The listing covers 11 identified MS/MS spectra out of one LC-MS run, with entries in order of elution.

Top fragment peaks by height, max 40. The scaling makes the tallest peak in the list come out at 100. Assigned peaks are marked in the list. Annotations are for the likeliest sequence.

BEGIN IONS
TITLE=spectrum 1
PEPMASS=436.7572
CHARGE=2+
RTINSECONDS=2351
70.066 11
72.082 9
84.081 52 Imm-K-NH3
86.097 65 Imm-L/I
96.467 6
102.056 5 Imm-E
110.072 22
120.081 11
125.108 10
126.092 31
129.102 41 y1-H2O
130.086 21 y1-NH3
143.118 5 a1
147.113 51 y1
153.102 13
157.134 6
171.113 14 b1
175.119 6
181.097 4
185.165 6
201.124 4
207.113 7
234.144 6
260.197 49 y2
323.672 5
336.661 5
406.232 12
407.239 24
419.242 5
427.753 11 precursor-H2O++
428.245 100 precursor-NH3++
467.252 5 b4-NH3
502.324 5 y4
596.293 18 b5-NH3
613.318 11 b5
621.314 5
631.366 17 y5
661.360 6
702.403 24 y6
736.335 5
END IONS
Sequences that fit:
1. [+42.0106]-KAELELK	90%
Measured neutral mass: 871.500 Da

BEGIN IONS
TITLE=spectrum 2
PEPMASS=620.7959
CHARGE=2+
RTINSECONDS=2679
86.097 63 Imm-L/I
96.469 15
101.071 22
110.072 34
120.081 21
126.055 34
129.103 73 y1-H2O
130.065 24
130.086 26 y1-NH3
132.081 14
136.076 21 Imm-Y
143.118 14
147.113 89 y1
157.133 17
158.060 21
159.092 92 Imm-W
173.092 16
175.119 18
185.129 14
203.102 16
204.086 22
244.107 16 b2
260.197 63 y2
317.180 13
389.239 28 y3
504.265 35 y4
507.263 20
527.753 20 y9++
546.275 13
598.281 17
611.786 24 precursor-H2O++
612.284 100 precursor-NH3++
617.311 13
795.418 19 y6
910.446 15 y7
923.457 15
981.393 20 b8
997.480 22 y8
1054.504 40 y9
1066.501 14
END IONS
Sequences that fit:
1. WGSDYKN[+0.9840]ELK	99%
Measured neutral mass: 1239.577 Da

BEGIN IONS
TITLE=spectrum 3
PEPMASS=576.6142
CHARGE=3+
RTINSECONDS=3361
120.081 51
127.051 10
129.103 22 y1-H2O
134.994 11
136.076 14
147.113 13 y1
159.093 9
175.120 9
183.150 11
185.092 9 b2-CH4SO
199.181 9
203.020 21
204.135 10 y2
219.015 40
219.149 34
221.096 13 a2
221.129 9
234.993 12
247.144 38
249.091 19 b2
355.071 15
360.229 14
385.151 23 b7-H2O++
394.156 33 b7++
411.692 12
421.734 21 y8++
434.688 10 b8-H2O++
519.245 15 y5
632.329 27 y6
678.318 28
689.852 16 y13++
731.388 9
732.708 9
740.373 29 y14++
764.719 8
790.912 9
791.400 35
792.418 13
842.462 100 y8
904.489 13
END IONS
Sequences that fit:
1. M[+15.9949]TTN[+0.9840]GQHVPLLGEEGK	90%
Measured neutral mass: 1726.821 Da

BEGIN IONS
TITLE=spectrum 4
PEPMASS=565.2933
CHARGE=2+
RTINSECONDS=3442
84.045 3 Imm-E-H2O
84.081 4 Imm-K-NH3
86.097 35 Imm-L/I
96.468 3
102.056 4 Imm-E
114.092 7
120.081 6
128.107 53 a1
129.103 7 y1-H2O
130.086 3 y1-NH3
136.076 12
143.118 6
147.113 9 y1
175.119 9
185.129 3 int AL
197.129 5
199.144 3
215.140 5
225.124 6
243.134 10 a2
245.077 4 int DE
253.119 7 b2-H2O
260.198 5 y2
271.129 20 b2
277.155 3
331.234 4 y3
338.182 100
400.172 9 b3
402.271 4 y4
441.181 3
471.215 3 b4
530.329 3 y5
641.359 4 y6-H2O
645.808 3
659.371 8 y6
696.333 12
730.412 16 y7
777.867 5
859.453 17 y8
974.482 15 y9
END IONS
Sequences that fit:
1. [+42.0106]-LDEAEQAALK	85%
Measured neutral mass: 1128.572 Da

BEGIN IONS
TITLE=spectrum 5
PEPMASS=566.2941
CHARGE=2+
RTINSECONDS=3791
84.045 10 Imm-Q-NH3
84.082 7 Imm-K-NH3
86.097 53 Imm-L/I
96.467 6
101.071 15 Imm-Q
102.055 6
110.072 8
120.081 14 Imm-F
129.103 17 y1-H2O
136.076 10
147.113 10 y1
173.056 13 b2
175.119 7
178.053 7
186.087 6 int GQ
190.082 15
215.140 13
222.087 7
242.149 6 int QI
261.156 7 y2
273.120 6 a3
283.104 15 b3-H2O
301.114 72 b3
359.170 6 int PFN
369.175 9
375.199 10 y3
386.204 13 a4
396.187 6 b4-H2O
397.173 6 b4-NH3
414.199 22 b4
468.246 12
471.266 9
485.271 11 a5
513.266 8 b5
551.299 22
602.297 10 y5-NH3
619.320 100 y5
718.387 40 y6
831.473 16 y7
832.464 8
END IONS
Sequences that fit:
1. N[+0.9840]GQIVPFNNK	98%
Measured neutral mass: 1130.574 Da

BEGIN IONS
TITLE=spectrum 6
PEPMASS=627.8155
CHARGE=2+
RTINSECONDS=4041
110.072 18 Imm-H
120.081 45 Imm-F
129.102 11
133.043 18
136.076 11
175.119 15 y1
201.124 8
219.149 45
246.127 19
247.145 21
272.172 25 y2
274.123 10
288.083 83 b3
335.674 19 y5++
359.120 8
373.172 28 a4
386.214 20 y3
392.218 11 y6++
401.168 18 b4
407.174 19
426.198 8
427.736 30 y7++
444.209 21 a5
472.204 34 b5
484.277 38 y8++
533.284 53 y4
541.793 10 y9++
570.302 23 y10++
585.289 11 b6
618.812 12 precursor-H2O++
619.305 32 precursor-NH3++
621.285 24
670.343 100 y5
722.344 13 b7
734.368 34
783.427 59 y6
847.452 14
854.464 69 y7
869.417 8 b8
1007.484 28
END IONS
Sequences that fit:
1. N[+0.9840]GDIALHFNPR	99%
Measured neutral mass: 1253.616 Da

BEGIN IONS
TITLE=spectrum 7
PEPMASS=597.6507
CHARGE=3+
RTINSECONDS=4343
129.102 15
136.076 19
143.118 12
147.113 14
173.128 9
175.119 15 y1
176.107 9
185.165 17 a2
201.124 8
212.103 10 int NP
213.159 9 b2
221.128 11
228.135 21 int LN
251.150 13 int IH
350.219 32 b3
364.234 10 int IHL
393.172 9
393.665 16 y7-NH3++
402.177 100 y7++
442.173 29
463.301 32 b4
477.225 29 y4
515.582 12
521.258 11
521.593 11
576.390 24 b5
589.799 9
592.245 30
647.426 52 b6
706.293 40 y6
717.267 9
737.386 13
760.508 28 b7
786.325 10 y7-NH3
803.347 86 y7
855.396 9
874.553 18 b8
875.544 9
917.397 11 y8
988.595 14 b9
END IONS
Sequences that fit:
1. VIHLIALNNPNN[+0.9840]GNMR	98%
Measured neutral mass: 1789.930 Da

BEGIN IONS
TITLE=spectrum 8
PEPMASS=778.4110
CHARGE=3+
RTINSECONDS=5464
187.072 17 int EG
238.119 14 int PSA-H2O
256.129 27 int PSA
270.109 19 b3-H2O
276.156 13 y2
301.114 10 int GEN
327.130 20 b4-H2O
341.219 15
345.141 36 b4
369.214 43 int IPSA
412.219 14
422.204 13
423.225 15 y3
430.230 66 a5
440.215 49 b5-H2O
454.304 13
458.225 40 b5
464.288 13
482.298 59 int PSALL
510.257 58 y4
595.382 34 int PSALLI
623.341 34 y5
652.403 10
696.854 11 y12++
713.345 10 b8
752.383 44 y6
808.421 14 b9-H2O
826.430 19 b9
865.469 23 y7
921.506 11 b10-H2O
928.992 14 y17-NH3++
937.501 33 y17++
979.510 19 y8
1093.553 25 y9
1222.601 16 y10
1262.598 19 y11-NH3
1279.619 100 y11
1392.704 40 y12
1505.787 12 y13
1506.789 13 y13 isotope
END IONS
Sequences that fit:
1. GTEGIPSALLIGENNLEISFEK selected as M+2	98%
Measured neutral mass: 2332.211 Da (M+2 peak)

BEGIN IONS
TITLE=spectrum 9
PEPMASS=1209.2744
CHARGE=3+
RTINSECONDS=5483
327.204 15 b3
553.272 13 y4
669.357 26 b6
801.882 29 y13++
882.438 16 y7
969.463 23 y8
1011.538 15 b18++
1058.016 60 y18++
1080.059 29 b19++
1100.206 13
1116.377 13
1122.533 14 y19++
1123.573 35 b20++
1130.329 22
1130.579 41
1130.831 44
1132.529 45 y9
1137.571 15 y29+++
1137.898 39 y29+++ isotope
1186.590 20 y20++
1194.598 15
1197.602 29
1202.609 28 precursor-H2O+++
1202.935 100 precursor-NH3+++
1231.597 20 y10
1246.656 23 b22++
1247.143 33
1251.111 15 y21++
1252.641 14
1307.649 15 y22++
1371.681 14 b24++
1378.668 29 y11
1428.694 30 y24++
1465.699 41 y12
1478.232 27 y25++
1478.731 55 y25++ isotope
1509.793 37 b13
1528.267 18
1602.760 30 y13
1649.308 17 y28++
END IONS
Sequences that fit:
1. NVIDQVVNQLEKEPSTQVHSFVYSSLEQYSR selected as M+2	99%
Measured neutral mass: 3624.801 Da (M+2 peak)

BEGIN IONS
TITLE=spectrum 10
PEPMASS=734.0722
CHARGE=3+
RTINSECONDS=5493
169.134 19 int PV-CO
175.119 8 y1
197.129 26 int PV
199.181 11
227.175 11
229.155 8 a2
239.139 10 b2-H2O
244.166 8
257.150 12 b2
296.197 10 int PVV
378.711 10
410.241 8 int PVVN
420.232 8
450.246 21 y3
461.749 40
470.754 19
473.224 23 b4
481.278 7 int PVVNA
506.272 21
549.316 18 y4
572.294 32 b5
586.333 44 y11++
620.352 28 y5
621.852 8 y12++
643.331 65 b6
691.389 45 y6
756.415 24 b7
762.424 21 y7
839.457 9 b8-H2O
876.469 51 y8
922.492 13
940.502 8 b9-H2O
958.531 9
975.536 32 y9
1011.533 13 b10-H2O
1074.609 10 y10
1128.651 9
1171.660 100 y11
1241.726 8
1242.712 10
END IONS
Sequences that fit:
1. [+42.0106]-LTTDVALTTAPVVNAAAVFQR	85%
Measured neutral mass: 2199.195 Da

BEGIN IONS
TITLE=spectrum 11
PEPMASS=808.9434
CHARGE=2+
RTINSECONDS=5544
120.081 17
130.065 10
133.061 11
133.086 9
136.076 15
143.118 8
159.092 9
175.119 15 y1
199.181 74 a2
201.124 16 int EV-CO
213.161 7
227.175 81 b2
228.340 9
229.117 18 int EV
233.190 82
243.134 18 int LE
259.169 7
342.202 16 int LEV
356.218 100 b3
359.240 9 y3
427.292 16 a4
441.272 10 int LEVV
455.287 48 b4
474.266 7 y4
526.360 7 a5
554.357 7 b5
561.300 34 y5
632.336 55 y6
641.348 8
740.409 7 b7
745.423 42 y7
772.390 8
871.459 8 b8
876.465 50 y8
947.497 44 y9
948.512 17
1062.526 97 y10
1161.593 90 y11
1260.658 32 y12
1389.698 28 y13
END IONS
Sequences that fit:
1. LLEVVDAMLASDIAR selected as M+1	99%
Measured neutral mass: 1615.872 Da (M+1 peak)

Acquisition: The study covers Caenorhabditis briggsae and Pristionchus pacificus. Sample details: material: whole animals (gravid adults); genotype: wild type; treatment: IgG control (rabbit IgG); time: adult; extract: immunoprecipitation. For digestion, trypsin was used. Fragment spectra were generated by HCD and measured on Q Exactive Plus.